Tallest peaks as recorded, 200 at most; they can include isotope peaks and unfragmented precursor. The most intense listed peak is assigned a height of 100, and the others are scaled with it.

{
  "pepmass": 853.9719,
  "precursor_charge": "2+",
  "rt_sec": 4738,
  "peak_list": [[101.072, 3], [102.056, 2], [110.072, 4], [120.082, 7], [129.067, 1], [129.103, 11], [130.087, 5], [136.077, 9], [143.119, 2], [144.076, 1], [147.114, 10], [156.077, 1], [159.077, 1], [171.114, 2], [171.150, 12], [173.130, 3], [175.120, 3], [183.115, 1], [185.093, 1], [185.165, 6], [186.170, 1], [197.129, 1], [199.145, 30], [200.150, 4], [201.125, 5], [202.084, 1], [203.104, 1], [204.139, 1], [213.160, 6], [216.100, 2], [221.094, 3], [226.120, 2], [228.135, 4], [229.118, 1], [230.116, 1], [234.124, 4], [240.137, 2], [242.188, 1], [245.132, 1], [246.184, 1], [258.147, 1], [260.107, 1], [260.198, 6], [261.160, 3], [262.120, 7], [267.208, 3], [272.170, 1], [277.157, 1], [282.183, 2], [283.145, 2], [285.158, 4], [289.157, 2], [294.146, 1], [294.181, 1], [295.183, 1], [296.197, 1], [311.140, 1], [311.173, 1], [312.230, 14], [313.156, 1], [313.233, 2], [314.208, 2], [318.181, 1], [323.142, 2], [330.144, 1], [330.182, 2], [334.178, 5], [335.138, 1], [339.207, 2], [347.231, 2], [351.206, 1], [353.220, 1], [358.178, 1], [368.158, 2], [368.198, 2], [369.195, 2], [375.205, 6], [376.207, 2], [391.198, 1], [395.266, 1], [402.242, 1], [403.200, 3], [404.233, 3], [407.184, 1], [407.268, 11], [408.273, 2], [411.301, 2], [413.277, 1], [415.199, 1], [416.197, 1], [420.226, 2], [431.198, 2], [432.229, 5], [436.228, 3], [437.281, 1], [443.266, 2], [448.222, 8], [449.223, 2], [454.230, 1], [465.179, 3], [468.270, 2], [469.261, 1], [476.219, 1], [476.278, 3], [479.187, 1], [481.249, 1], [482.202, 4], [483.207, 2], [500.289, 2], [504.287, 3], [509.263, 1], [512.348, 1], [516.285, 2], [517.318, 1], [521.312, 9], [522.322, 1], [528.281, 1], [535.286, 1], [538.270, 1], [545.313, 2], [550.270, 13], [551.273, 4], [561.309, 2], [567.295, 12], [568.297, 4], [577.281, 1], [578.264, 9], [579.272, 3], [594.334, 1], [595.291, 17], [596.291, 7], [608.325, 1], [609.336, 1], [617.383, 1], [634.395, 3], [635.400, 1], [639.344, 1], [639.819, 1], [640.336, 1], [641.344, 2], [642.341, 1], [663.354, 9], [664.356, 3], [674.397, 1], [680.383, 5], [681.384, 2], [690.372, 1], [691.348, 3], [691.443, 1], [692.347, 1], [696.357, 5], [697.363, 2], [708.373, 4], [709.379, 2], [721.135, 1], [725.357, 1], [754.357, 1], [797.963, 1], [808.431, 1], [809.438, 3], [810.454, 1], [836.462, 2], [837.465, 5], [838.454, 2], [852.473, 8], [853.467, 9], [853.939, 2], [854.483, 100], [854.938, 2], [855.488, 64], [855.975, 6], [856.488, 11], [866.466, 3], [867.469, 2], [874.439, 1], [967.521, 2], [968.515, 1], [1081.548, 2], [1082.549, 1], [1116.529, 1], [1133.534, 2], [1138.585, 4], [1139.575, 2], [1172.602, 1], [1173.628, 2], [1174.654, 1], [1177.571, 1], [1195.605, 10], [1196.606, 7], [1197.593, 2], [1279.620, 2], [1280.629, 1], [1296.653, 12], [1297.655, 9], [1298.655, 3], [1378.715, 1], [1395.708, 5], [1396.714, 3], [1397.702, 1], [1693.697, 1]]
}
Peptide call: VVIVTGGNTGLGYETVK [0.99]
Chemical formula: C76H127N19O25
Theoretical neutral mass: 1705.9251 Da
Error: +2.5 ppm
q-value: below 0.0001
Protein's organism: Candida albicans
Observed mass: 1705.929 Da
Order not fixed by the main ion series: none
Peaks accounted for:
199.145  b2
312.230  b3
1296.653  y13
171.150  a2
129.103  y1-H2O
147.114  y1
1195.605  y12
136.077  Imm-Y
1297.655  y13 13C
1196.606  y12 13C
334.178  internal LGY
1395.708  y14
696.357  y6
130.087  y1-NH3
1138.585  y11
200.150  b2 13C
228.135  internal GLG
1298.655  y13 13C2
1396.714  y14 13C
866.466  y8
476.278  y4
809.438  y7
313.233  b3 13C
411.301  b4
102.056  Imm-E
697.363  y6 13C
347.231  y3
240.137  internal VTG-H2O
867.469  y8 13C
967.521  y9
314.208  internal IVT
1279.620  y13-NH3
1081.548  y10
216.100  internal TGG
258.147  internal VTG
413.277  internal VIVT
296.197  internal IVT-H2O
1082.549  y10 13C
391.198  internal GLGY
1177.571  y12-H2O
330.144  internal TGGN
1378.715  y14-NH3
512.348  b5
246.184  y2
639.819  y13-H2O++
1280.629  y13-NH3 13C
639.344  y5

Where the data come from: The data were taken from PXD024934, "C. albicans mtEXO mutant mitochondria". Biological source: Candida albicans. The sample: material: isolated mitochondria; extract: FASP trypsin digest. The digestion used trypsin. Acquired on LTQ Orbitrap Elite with HCD.